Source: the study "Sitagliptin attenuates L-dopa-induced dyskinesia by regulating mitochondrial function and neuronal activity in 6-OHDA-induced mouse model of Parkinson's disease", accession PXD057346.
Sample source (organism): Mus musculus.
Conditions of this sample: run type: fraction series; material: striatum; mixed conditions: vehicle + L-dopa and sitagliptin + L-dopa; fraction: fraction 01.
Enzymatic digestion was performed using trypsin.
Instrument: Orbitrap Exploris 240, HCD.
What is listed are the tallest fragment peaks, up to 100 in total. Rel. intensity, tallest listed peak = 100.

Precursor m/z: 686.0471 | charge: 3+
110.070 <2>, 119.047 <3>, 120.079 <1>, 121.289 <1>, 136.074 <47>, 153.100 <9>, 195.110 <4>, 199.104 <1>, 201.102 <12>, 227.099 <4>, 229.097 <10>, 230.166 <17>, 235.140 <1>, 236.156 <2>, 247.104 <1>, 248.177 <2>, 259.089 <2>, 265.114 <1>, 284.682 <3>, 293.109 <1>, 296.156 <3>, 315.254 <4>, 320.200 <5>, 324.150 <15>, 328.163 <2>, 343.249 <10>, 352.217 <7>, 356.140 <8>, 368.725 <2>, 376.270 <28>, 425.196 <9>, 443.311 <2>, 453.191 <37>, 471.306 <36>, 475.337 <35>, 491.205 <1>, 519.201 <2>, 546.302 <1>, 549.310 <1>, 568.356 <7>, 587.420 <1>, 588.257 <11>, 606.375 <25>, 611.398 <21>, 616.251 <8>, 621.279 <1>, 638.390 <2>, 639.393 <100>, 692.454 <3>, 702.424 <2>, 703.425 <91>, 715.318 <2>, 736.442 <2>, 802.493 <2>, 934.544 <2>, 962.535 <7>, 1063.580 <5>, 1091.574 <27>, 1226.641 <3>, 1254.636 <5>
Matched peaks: b4 639.393 | y4 703.425 | imm Y 136.074 | int PPEE 453.191 | b2 471.306 | y2 475.337 | y1 376.270 | b8 1091.574 | y3 606.375 | a4 611.398 | tag ion 230.166 | int PPE 324.150 | int PM-CO 201.102 | int PM 229.097 | b1 343.249 | int PEE 356.140 | int PPEEY 616.251 | b7 962.535 | b3 568.356 | y4++ 352.217 | b9 1254.636 | a8 1063.580 | int PP 195.110 | int PE 227.099 | a1 315.254 | a9 1226.641 | y5 802.493 | b5 736.442 | a2 443.311 | int PEEY 519.201 | int VPM 328.163 | int PPEEYV 715.318 | int EE 259.089 | a7 934.544 | int EY-CO 265.114 | int PAPPEE 621.279 | int PE-CO 199.104 | int EY 293.109
Rank 1: (+229.16)-IQPAPPEEYVPMVK(+229.16)
Posterior probability: 99%
Mods: a TMT 6/10/11-plex tag on the N-terminus and a TMT 6/10/11-plex tag on K14 | Monoisotopic mass: 2055.1480 Da | Precursor mass error: -13.9 ppm | Explained intensity: 90% | Backbone bonds with an ion: 12 of 13 | Taxon: Mus musculus | Residues whose order the peaks leave open: P6-E7